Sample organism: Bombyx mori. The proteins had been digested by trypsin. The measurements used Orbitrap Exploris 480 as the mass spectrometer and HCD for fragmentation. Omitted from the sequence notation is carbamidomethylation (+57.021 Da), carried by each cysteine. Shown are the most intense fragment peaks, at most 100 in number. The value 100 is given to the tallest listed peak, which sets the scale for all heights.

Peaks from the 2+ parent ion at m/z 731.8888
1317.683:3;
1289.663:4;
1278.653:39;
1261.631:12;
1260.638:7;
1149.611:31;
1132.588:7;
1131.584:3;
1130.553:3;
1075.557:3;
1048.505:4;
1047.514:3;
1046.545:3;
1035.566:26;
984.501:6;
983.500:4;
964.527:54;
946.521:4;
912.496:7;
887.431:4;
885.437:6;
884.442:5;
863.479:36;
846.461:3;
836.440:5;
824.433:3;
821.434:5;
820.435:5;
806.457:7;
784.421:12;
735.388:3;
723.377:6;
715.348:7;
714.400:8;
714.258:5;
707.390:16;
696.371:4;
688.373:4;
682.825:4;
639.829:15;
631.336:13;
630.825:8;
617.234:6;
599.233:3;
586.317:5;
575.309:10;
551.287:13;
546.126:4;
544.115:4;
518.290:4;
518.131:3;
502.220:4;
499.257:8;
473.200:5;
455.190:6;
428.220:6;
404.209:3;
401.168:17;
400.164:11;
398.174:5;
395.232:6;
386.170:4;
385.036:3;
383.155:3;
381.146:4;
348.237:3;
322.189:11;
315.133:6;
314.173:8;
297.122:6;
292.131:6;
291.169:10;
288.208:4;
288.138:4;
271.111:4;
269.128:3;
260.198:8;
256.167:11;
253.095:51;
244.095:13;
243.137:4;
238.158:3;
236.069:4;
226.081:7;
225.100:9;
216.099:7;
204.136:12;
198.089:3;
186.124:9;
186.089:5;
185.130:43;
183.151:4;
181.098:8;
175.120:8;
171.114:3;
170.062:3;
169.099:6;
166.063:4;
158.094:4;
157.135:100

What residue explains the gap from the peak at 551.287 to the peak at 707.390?
For a gap of 156.103, the match is arginine (R), with residue mass 156.101.

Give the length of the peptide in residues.
Length: 14 residues.

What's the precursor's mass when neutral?
Result 1461.763 Da; calc: (m/z − 1.00728) × 2.

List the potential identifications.
AIENATGVRPYSGK (prob. 0.99)

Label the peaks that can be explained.
204.136 → y2 +GK
291.169 → y3 +S
551.287 → y5 +PY
707.390 → y6 +R
806.457 → y7 +V
863.479 → y8 +G
964.527 → y9 +T
1035.566 → y10 +A
518.290 → y10(2+)
1149.611 → y11 +N
575.309 → y11(2+)
1278.653 → y12 +E
639.829 → y12(2+)
696.371 → y13(2+) +I
185.130 → b2 +AI
314.173 → b3 +E
428.220 → b4 +N
499.257 → b5 +A
912.496 → b9
186.124 → y2-H2O
846.461 → y8-NH3
946.521 → y9-H2O
1132.588 → y11-NH3
1260.638 → y12-H2O
1261.631 → y12-NH3
630.825 → y12-H2O(2+)
157.135 → a2
723.377 → p-NH3(2+)
158.094 → int NA-CO
186.089 → int NA
216.099 → int EN-CO
243.137 → int IE
244.095 → int EN
297.122 → int ENA-H2O
315.133 → int ENA

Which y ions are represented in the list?
y2, y3, y5, y6, y7, y8, y9, y10, y11, y12 and y13.

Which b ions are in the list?
b2, b3, b4, b5 and b9.

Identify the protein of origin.
Alanine--tRNA ligase, cytoplasmic (P21894), residues 269 to 282 (other genes whose proteins hold it: 1).

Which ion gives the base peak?
At m/z 157.135 the ion is a2, which denotes the first 2 residues (AI), charge 1+, minus CO.